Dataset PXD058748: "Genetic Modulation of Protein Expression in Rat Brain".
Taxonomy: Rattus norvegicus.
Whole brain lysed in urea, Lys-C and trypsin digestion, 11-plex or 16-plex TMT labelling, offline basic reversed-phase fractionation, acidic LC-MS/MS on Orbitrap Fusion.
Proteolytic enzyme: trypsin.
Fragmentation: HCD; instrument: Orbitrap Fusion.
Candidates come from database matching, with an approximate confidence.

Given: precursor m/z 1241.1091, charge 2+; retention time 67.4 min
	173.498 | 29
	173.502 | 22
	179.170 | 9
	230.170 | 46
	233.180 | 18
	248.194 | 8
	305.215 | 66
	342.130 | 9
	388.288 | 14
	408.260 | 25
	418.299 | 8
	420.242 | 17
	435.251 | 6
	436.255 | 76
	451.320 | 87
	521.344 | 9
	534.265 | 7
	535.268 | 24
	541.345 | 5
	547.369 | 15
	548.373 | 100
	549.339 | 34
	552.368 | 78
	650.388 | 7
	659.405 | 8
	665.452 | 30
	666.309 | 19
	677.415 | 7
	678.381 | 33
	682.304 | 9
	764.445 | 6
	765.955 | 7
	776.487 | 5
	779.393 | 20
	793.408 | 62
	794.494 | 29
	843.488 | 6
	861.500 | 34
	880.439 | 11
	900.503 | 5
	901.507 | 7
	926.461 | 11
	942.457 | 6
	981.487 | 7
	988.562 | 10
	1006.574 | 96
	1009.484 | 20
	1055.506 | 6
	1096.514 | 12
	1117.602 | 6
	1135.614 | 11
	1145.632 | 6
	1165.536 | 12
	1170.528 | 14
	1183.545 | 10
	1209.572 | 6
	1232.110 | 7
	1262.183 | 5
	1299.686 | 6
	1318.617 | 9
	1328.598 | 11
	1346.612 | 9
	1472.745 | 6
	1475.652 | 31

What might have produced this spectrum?
[TMTpro]-MLEDSESSYEPDELTK[TMTpro]
Confidence in the match: confident, 99%

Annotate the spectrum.
tag ion 305.215; int. EPD 342.130; a1 408.260; b1 436.255; y1 451.320; a2 521.344; b2 549.339; y2 552.368; a3 650.388; y3 665.452; b3 678.381; y4-H2O 776.487; b4 793.408; y4 794.494; b5 880.439; a6 981.487; y6-H2O 988.562; y6 1006.574; b6 1009.484; b7 1096.514; y7-H2O 1117.602; y7 1135.614; b8-H2O 1165.536; b8 1183.545; parent-H2O^2 1232.110; a9 1318.617; b9-H2O 1328.598; b9 1346.612; y10 1472.745; b10 1475.652